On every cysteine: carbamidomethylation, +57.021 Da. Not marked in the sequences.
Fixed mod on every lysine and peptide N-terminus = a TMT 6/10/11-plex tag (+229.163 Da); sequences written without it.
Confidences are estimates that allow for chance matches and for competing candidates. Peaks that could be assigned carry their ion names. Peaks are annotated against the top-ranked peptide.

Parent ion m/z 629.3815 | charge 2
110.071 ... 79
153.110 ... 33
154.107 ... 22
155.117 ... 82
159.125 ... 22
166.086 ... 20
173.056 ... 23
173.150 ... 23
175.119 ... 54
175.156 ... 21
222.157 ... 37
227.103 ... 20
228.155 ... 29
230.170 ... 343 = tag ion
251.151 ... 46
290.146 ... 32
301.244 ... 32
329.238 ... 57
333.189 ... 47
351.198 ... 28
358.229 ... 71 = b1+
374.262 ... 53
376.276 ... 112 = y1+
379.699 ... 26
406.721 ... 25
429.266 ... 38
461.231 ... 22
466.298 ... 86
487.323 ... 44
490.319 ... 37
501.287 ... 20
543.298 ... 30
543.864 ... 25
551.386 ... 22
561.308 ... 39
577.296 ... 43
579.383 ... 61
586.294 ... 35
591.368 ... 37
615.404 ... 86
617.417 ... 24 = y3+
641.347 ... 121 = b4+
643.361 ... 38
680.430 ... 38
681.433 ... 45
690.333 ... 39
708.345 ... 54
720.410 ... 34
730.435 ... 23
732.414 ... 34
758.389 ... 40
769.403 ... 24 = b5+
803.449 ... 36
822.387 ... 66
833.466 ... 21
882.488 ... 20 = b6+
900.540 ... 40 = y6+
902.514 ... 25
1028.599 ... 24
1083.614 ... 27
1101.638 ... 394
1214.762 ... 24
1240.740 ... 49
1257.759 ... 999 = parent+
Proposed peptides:
1. QPADQLK: high
Theoretical neutral mass: 1256.7494 Da
Share of listed intensity explained: 42%
Protein match: Nebulin (NEB, P20929)
Species: Homo sapiens
Neutral mass: 1256.748 Da
Residues the ladder does not order: P2-D4

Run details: The analysed material came from Homo sapiens. The proteins underwent trypsin digestion. The experiment used Q Exactive HF-X as its mass spectrometer. Note that fragments of known charge are reported as if singly charged.